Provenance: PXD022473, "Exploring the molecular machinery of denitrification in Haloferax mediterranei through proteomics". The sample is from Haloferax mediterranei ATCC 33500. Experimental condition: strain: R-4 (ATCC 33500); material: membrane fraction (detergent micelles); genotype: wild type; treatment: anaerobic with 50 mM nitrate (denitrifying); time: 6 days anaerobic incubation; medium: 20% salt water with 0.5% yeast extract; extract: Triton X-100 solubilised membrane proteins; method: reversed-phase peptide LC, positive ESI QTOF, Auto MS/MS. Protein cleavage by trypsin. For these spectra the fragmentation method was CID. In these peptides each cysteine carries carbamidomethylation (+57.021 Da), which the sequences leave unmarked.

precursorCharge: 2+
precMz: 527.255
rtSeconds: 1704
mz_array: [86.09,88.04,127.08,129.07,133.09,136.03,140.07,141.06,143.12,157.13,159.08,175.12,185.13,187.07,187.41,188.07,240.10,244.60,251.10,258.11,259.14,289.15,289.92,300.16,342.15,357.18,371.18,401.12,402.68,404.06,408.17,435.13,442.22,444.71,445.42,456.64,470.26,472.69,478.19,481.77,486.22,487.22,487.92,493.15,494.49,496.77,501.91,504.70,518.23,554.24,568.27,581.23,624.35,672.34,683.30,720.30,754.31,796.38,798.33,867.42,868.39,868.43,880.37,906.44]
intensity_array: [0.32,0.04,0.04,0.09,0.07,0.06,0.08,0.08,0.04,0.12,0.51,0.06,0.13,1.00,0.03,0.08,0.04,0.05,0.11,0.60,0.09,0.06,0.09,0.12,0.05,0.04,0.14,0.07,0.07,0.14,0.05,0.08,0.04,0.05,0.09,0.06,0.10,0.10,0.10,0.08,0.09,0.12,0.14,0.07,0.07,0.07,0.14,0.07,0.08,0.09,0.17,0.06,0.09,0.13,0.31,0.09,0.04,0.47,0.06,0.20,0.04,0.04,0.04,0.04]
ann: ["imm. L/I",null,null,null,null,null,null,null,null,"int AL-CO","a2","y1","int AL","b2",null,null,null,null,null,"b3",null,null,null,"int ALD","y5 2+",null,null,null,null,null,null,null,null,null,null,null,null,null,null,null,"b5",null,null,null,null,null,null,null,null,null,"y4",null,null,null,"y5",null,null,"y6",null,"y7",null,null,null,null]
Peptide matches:
1) DAALDYETR (very likely, 90%)
Modified residues: none | Chemical formula: C44H68N12O18 | Monoisotopic mass: 1052.4775 Da | Matched intensity: 53% | Cleavages seen: 5 of 8 | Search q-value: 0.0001 | Protein: Enoyl-CoA hydratase (paaG, I3R4L1) | Residues: 222-230 | Taxon: Haloferax mediterranei | Observed mass: 1052.495 Da